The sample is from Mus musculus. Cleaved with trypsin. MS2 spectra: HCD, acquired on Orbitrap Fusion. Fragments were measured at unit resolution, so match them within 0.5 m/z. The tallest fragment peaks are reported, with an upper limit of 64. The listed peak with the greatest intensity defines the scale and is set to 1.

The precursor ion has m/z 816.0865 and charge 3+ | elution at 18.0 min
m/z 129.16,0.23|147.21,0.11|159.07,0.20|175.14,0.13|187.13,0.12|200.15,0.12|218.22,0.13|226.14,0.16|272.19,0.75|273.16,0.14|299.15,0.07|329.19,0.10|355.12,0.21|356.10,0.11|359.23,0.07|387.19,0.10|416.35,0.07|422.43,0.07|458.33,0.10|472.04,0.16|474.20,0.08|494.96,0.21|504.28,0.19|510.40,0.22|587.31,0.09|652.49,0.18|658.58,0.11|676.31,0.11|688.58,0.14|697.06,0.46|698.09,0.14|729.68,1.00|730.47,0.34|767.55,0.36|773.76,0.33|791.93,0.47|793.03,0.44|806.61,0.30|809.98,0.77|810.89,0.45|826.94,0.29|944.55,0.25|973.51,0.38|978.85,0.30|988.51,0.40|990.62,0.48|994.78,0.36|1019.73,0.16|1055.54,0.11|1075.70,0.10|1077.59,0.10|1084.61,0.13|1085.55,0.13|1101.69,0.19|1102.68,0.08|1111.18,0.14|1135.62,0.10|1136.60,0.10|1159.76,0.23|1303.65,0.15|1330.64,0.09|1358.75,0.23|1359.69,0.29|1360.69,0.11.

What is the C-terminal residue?
That is lysine (K).

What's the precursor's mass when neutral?
With 1.00728 as the proton mass, (m/z − 1.00728) × 3 = 2445.238 Da.

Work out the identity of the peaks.
- y1+ +K, 147.21
- y4+ +HGY, 504.28
- y6+ +GD, 676.31
- y9+ +PSK, 988.51
- y9++, 494.96
- y10+ +F, 1135.62
- y19++, 1075.70
- y20++ +A, 1111.18
- y21++ +P, 1159.76
- y21+++, 773.76
- b2+ +KP, 226.14
- b8++, 422.43
- b9++ +V, 472.04
- b10+ +I, 1055.54
- b13++ +QQF, 729.68
- b21+++, 767.55
- y1-H2O+, 129.16
- p-H2O+++, 809.98

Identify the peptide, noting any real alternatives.
KPAGYTPQVIQQFPSKGDHGYK
Match probability: 0.99

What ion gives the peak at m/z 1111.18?
At m/z 1111.18: y20++, corresponding to the last 20 residues (AGYTPQVIQQFPSKGDHGYK), charge 2+.

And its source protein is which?
DENN domain-containing protein 2C (Dennd2c, Q6P9P8), residues 490 to 511.

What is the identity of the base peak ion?
The peak at m/z 729.68 is assigned to b13++, which represents the first 13 residues (KPAGYTPQVIQQF), charge 2+.